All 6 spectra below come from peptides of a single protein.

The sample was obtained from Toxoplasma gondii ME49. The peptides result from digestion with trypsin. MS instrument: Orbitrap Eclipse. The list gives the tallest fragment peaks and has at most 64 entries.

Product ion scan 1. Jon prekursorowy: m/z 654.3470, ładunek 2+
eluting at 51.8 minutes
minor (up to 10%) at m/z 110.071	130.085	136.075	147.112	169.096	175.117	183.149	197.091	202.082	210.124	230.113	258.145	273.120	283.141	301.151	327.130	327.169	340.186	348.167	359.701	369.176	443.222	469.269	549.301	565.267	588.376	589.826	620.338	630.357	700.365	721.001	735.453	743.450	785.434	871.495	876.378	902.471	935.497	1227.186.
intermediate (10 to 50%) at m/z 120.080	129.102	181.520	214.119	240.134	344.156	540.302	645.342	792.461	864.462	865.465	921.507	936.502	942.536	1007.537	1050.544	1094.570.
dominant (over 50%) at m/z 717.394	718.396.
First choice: EKEEGFSLAGLK - firm, 99%
What each peak is: imm. F = 120.080; y1-H2O = 129.102; y1-NH3 = 130.085; y1 = 147.112; b2-H2O = 240.134; b2 = 258.145; b3-H2O = 369.176; y6 = 588.376; y11^2+ = 589.826; precursor-H2O^2+ = 645.342; y7 = 735.453; y8 = 792.461; y9 = 921.507; y10 = 1050.544

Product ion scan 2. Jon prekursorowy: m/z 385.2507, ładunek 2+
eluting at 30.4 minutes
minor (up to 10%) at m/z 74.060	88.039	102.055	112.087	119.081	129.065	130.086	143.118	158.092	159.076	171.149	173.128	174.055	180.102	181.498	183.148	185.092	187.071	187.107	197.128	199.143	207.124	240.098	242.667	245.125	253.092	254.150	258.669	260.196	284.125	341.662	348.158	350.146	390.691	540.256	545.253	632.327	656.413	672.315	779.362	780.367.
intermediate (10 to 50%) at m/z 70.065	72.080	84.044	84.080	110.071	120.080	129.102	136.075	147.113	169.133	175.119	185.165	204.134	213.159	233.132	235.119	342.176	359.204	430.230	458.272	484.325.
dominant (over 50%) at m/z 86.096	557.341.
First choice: LVVVPSR - firm, 99%
What each peak is: imm. P = 70.065; imm. V = 72.080; imm. L/I = 86.096; imm. R-NH3 = 112.087; y1-NH3 = 158.092; int VP-CO = 169.133; int VV-CO = 171.149; y1 = 175.119; int PS = 185.092; a2 = 185.165; int VP = 197.128; int VV = 199.143; b2 = 213.159; y2-NH3 = 245.125; y3-NH3 = 342.176; y3 = 359.204; y4 = 458.272; y5 = 557.341; y6 = 656.413

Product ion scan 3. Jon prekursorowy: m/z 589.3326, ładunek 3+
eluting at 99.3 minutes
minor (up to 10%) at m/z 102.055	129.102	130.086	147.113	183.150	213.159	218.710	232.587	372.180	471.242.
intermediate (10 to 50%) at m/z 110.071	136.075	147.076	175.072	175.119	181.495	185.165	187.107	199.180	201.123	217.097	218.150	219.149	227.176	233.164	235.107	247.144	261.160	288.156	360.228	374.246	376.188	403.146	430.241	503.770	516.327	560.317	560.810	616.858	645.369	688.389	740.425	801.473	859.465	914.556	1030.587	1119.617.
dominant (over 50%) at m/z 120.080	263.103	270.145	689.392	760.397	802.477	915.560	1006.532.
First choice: SSLVFLLFVDEGKGVR - firm, 99%
What each peak is: imm. E = 102.055; imm. F = 120.080; a2 = 147.076; b2 = 175.072; y1 = 175.119; int LV-CO = 185.165; int LL-CO = 199.180; int SL = 201.123; int LV = 213.159; int VF-CO = 219.149; int LL = 227.176; int FL-CO = 233.164; int VF = 247.144; int FL = 261.160; b3-H2O = 270.145; b3 = 288.156; int LVF = 360.228; int FLL = 374.246; y8^2+ = 430.241; y9^2+ = 503.770; y5 = 516.327; y10^2+ = 560.317; y11^2+ = 616.858; y6 = 645.369; y7 = 760.397; y8 = 859.465; y9 = 1006.532; y10 = 1119.617

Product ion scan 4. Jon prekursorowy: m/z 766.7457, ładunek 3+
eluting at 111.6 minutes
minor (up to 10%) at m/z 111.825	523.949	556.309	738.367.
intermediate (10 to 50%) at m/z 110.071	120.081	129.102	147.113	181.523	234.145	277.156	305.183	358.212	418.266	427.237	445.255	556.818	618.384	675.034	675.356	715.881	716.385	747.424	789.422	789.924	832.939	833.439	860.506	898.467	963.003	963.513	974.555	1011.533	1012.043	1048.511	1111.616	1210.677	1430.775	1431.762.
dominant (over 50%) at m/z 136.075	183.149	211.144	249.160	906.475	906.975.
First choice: YLPLFSFGYVHNLESLLASK - firm, 99%
What each peak is: imm. H = 110.071; imm. F = 120.081; y1-H2O = 129.102; imm. Y = 136.075; y1 = 147.113; int LP-CO = 183.149; int LP = 211.144; y2 = 234.145; a2 = 249.160; b2 = 277.156; y3 = 305.183; int PLF = 358.212; y4 = 418.266; y10^2+ = 556.309; y6 = 618.384; y13^2+ = 715.881; y13^2+ iso1 = 716.385; y7 = 747.424; y14^2+ = 789.422; y14^2+ iso1 = 789.924; y15^2+ = 832.939; y15^2+ iso1 = 833.439; y8 = 860.506; y16^2+ = 906.475; y16^2+ iso1 = 906.975; y17^2+ = 963.003; y9 = 974.555; y18^2+ = 1011.533; y18^2+ iso1 = 1012.043; y10 = 1111.616; y11 = 1210.677; y13 = 1430.775

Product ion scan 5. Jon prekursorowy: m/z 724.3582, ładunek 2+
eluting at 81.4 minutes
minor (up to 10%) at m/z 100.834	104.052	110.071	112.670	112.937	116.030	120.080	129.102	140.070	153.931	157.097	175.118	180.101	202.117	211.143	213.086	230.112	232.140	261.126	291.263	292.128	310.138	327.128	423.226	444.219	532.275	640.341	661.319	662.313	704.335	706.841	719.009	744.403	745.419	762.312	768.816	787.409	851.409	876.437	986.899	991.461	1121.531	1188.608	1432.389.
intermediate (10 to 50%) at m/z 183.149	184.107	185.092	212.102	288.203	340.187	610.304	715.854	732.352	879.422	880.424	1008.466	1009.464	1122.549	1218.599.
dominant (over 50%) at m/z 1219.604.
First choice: QTPLEFAEEDLR - firm, 99%
What each peak is: imm. F = 120.080; y1 = 175.118; a2 = 202.117; b2-H2O = 212.102; b2-NH3 = 213.086; b2 = 230.112; y2 = 288.203; b3-NH3 = 310.138; int PLE = 340.187; b4-NH3 = 423.226; y4 = 532.275; y5 = 661.319; precursor-NH3^2+ = 715.854; y6 = 732.352; b7 = 787.409; y7 = 879.422; y8 = 1008.466; y9 = 1121.531; y10 = 1218.599

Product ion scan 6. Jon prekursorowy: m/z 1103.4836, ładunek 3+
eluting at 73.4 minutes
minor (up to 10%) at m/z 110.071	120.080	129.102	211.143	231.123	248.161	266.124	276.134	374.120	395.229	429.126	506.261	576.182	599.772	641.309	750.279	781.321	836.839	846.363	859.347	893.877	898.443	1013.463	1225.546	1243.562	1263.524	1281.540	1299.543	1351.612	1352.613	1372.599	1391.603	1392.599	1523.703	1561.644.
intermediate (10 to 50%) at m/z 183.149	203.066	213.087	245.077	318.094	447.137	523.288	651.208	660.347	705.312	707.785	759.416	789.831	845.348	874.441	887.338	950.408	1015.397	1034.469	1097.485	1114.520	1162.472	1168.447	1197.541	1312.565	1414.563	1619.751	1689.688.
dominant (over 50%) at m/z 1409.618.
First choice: SDDEETDEKHLDFQPLPDYC(+57.02)DVHQFTK - firm, 99%
What each peak is: imm. H = 110.071; imm. F = 120.080; y1-H2O = 129.102; int PL-CO = 183.149; b2 = 203.066; int PL = 211.143; int PD = 213.087; int DE = 245.077; y2 = 248.161; int HQ = 266.124; int FQ = 276.134; b3 = 318.094; int DEE = 374.120; y3 = 395.229; b4-H2O = 429.126; b4 = 447.137; y4-NH3 = 506.261; y4 = 523.288; b5 = 576.182; int PDYC(+57.02)D = 651.208; y5 = 660.347; y11^2+ = 705.312; b12^2+ = 707.785; int PDYC(+57.02)DV = 750.279; y6 = 759.416; b13^2+ = 781.321; b14-NH3^2+ = 836.839; b14^2+ = 845.348; y7 = 874.441; b15^2+ = 893.877; y8 = 1034.469; precursor-H2O^3+ = 1097.485; b10-H2O = 1168.447; y9 = 1197.541; b11 = 1299.543; y10 = 1312.565; y11-H2O = 1391.603; y11-NH3 = 1392.599; y11 = 1409.618; b12 = 1414.563; b13 = 1561.644; y13 = 1619.751; b14 = 1689.688

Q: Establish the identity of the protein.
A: DnaJ domain-containing protein (TGME49_232050, A0A125YZM0).

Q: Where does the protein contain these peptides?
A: EKEEGFSLAGLK (138-149), LVVVPSR (431-437), YLPLFSFGYVHNLESLLASK (454-473), QTPLEFAEEDLR (502-513), SSLVFLLFVDEGKGVR (514-529), SDDEETDEKHLDFQPLPDYCDVHQFTK (766-792).

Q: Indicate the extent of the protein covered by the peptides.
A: Sequence coverage: 94/869 residues, 11%.